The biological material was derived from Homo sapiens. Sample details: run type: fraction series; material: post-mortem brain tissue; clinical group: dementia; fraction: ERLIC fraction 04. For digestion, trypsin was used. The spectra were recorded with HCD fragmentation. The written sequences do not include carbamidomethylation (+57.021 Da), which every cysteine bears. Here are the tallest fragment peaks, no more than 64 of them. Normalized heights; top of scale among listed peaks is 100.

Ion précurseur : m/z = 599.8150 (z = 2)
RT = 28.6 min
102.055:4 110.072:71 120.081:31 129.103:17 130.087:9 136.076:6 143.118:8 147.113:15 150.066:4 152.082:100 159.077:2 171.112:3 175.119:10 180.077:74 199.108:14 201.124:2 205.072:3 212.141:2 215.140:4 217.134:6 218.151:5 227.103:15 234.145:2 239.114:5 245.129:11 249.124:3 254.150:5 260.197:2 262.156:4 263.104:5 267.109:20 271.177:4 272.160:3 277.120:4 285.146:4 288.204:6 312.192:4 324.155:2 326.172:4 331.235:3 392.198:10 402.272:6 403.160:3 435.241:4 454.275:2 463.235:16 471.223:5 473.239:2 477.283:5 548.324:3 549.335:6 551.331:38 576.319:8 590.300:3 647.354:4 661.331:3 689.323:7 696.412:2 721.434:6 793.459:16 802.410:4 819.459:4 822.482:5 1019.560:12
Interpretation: [Acetyl]-HPEPFFALAK
Confidence in the match: very high
Modified residues: acetylation on the N-terminus | Chemical formula: C59H83N13O14 | Mass error: -2.3 ppm | Matched intensity: 68% | Bonds covered: 7 of 9 | From protein: NAD-dependent protein deacetylase sirtuin-2 (SIRT2, Q8IXJ6) | Species: Homo sapiens | Residues the ladder does not order: P2-E3
Peak identities: 147.113 y(1) | 218.151 y(2) | 331.235 y(3) | 402.272 y(4) | 696.412 y(6) | 793.459 y(7) | 1019.560 y(9) | 180.077 b(1) | 129.103 y(1)-H2O | 130.087 y(1)-NH3 | 201.124 y(2)-NH3 | 152.082 a(1) | 199.108 int(PE-CO) | 217.134 int(PF-CO) | 227.103 int(PE) | 245.129 int(PF) | 324.155 int(PEP) | 392.198 int(PFF) | 463.235 int(PFFA) | 471.223 int(PEPF) | 576.319 int(PFFAL) | 647.354 int(PFFALA) | 102.055 imm. E | 110.072 imm. H | 120.081 imm. F